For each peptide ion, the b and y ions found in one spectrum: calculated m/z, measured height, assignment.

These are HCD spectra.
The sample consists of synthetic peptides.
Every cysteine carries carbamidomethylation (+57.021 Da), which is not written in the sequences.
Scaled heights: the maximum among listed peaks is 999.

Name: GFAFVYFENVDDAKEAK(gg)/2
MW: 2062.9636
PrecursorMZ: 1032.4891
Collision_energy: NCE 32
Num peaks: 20
205.0972 390 b2
276.1343 999 b3
423.2027 320 b4
522.2711 150 b5
589.3304 230 y4
660.3675 320 y5
685.3344 60 b6
690.3255 20 y11++
771.8572 20 y12++
775.3945 250 y6
890.4214 380 y7
961.4454 10 b8
989.4898 180 y8
1103.5327 370 y9
1174.5568 10 b10
1232.5753 380 y10
1379.6438 500 y11
1542.7070 599 y12
1641.7755 130 y13
1788.8439 10 y14

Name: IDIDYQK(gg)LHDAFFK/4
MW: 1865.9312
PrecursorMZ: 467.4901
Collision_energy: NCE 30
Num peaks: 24
147.1128 220 y1
221.1284 10 y3++
229.1183 599 b2
294.1812 240 y2
342.2024 30 b3
382.6899 80 y6++
439.2320 120 y7++
441.2496 100 y3
457.2293 140 b4
470.9103 60 y10+++
509.2527 30 y11+++
512.2867 150 y4
546.9473 50 y12+++
560.3009 360 y8++
574.2825 10 b13+++
620.2926 30 b5
624.3302 130 y9++
627.3137 190 y5
705.8619 360 y10++
763.3754 999 y11++
764.3726 669 y6
877.4567 150 y7
1119.5946 60 y8
1247.6531 10 y9

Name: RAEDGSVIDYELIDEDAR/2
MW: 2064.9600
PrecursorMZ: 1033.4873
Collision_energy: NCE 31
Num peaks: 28
175.1190 110 y1
228.1455 20 b2
246.1561 999 y2
357.1881 80 b3
361.1830 70 y3
472.2150 889 b4
490.2256 390 y4
529.2365 10 b5
605.2526 20 y5
618.2806 20 b11++
715.3369 10 b7
718.3366 20 y6
828.4210 70 b8
831.4207 70 y7
943.4479 669 b9
960.4633 10 y8
1106.5112 40 b10
1123.5266 500 y9
1235.5538 100 b11
1238.5536 60 y10
1348.6379 40 b12
1351.6376 50 y11
1461.7220 60 b13
1576.7489 210 b14
1594.7595 360 y14
1705.7915 20 b15
1709.7865 40 y15
1820.8185 200 b16